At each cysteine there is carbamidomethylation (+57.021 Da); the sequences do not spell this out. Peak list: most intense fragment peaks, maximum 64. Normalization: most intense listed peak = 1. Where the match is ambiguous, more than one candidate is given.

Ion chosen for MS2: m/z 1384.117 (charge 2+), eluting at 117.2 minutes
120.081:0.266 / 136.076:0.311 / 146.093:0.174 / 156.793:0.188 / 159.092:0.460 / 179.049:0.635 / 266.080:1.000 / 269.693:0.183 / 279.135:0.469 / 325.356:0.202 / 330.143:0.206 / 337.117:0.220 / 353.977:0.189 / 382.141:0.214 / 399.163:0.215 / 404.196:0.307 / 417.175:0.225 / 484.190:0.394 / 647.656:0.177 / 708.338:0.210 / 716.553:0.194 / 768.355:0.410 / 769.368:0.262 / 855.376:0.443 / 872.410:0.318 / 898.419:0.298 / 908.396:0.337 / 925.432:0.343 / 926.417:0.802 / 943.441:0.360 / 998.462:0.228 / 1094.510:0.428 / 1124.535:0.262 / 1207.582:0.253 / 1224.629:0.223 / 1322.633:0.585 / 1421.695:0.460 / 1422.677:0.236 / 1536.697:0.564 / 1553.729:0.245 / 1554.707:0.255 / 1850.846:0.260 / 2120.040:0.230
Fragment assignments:
  179.049 y1+ +C
  266.080 y2+ +S
  337.117 y3+ +A
  484.190 y4+ +F
  404.196 b3+ +QQF
  872.410 b7+
  943.441 b8+ +A
  1224.629 b11+ +PAL
  1553.729 b14+ +DVD
  768.355 b6-NH3+
  855.376 b7-NH3+
  925.432 b8-H2O+
  926.417 b8-NH3+
  1094.510 b10-NH3+
  1207.582 b11-NH3+
  1322.633 b12-NH3+
  1421.695 b13-NH3+
  1536.697 b14-NH3+
  1850.846 b16-NH3+
  330.143 QSN internal
  417.175 SNNT internal
  120.081 Imm-F
  159.092 Imm-W
Top hit: QQFPFHSAPALDVDWQSNNTFASC
Estimated probability: 0.90
Modified residues: only the fixed ones | Elemental formula: C123H171N33O39S | Theoretical neutral mass: 2766.2133 Da | Bonds covered: 9 of 23 | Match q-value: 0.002 | Organism: Mus musculus | Specificity: one end was not made by the enzyme | Order not shown by the fragments: Q1-F3, P4-S7, P9-L11, D12-D14, W15-T20

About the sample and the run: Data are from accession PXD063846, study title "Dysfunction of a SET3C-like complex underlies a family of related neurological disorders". The specimen is from Mus musculus. The sample: strain: Flp-In T-REx 293; material: cells; genotype: TBLR1 knockout; treatment: bait: wild-type TBLR1-mCherry. Protein digestion was performed with trypsin. Peptide fragmentation: HCD.